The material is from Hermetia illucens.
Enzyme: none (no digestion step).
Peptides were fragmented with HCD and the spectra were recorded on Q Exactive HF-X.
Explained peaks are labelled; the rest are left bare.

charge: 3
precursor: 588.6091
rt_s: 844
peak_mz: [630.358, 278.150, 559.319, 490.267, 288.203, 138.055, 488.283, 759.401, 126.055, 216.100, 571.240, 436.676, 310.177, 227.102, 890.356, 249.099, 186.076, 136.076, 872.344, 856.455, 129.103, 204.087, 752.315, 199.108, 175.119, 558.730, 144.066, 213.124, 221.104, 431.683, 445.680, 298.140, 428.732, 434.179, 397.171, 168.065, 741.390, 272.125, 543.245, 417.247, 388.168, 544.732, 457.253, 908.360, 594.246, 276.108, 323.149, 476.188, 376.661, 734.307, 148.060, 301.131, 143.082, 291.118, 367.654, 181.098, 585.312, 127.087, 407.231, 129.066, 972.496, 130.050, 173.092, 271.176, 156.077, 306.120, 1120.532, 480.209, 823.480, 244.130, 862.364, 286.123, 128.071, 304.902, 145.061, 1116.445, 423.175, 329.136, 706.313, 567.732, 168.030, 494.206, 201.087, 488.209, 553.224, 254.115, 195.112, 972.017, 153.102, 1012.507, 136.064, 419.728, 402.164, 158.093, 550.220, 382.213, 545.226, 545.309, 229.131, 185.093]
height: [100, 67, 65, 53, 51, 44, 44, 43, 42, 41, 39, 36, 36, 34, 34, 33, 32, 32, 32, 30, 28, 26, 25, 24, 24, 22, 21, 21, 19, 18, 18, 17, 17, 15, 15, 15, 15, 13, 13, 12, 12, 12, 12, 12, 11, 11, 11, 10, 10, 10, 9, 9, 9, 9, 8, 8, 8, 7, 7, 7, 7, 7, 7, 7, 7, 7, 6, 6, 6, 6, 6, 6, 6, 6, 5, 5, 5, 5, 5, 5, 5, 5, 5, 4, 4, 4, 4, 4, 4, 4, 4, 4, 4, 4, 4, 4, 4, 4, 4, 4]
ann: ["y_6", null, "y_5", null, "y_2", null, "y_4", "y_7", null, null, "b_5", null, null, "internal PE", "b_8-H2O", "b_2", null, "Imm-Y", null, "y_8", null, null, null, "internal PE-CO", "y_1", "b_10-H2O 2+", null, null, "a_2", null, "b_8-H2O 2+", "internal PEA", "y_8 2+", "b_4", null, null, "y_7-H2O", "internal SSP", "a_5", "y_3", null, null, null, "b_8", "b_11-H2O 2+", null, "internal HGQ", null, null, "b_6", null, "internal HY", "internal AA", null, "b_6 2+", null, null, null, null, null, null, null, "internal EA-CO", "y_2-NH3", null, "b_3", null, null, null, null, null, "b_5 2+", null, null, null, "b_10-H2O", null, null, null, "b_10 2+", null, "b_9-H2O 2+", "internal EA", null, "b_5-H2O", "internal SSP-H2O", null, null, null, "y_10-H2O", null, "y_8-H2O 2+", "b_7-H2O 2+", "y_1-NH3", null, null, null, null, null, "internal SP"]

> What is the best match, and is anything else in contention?
[-17.0265]-QHGQHYSSPEAAAEIR
ID confidence: 99%

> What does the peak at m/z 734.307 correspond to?
m/z 734.307 is labelled b_6, which refers to the first 6 residues (QHGQHY), charge 1+.

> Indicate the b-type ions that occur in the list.
b2, b3, b4, b5, b6, b8 and b10.

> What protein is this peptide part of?
Pupal cuticle protein Edg-78E (HERILL_LOCUS13158, A0A7R8V0P3), residues 17 to 32; it is shared, with other genes numbering 1.